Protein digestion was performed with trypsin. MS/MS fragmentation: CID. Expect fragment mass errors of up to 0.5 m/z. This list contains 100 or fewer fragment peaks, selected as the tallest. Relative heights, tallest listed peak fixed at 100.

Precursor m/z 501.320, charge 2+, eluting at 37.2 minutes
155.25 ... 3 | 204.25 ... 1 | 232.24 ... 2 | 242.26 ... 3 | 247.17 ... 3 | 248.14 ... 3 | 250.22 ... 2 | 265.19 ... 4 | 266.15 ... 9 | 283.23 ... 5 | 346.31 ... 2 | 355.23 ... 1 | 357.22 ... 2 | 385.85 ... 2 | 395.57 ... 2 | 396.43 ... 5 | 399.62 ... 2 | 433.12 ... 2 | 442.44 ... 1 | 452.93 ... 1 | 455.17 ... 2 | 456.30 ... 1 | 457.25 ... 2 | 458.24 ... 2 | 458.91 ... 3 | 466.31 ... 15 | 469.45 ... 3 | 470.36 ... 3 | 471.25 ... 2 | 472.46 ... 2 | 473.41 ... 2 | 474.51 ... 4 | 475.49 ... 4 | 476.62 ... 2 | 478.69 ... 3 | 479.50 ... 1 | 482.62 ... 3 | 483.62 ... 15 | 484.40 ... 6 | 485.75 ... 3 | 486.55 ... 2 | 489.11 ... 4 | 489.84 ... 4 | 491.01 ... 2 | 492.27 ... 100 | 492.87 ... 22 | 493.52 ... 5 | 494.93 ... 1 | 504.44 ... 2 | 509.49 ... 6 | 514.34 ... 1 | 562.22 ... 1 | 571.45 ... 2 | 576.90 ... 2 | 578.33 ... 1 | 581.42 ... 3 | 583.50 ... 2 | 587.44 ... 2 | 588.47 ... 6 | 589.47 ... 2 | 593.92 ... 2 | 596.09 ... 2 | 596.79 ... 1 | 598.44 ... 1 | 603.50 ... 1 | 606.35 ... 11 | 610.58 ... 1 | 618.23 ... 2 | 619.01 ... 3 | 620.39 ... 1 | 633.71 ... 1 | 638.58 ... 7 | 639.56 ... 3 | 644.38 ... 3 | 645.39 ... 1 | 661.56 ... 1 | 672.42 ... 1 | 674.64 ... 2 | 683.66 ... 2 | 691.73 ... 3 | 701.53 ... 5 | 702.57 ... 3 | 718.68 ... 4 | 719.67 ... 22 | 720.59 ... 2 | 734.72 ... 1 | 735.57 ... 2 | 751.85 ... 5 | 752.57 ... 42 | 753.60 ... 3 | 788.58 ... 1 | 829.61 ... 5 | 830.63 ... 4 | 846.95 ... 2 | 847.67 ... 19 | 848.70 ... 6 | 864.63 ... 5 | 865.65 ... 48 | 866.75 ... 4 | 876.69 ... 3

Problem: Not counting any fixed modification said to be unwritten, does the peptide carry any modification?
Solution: Yes, it bears a heavy SILAC label on K1 and a heavy SILAC label on K8.

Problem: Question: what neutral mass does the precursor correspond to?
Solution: Computed: 1000.625 Da. Method: (m/z − 1.00728) × 2.

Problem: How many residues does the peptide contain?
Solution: 8 residues in total.

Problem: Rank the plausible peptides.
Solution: K[+8.0142]LNELIQK[+8.0142], 98%

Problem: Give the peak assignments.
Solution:
155.25,y1+
232.24,b2-H2O+
266.15,y2-NH3+
283.23,y2+
396.43,y3+
475.49,b4-H2O+
492.27,prec-H2O++
493.52,b4+
509.49,y4+
588.47,b5-H2O+
606.35,b5+
638.58,y5+
639.56,y5+ isotope
701.53,b6-H2O+
719.67,b6+
720.59,b6+ isotope
735.57,y6-NH3+
752.57,y6+
753.60,y6+ isotope
829.61,b7-H2O+
847.67,b7+
865.65,y7+
866.75,y7+ isotope

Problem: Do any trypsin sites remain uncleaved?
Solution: Count: 0.